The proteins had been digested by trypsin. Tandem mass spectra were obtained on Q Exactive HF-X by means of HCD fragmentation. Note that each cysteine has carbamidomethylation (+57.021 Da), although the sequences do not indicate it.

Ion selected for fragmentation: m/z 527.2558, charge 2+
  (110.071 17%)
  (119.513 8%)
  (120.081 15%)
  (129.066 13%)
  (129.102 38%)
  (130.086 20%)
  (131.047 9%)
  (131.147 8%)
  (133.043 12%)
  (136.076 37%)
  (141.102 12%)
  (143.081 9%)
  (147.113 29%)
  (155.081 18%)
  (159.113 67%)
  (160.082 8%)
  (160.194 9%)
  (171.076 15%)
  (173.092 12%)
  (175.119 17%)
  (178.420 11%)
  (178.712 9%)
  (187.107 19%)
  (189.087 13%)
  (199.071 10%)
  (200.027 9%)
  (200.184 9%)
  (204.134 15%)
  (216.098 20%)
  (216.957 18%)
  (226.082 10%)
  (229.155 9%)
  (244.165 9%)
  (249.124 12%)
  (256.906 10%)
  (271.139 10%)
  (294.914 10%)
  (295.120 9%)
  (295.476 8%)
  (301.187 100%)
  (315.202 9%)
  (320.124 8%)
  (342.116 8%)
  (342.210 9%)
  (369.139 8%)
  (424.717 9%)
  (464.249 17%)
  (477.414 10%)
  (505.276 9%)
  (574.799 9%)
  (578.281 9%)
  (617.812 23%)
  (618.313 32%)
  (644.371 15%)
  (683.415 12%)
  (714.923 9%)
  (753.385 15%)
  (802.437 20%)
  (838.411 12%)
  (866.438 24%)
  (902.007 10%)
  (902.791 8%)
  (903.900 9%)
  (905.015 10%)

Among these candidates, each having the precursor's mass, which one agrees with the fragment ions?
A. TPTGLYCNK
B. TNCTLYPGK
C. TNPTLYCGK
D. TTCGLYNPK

The answer is B.

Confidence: confident
Peaks accounted for: 301.187: y3, 129.102: y1-H2O, 136.076: Y immonium, 147.113: y1, 130.086: y1-NH3, 216.098: b2, 187.107: y2-NH3, 464.249: y4, 204.134: y2, 133.043: C(cam) immonium, 838.411: y7, 199.071: b2-NH3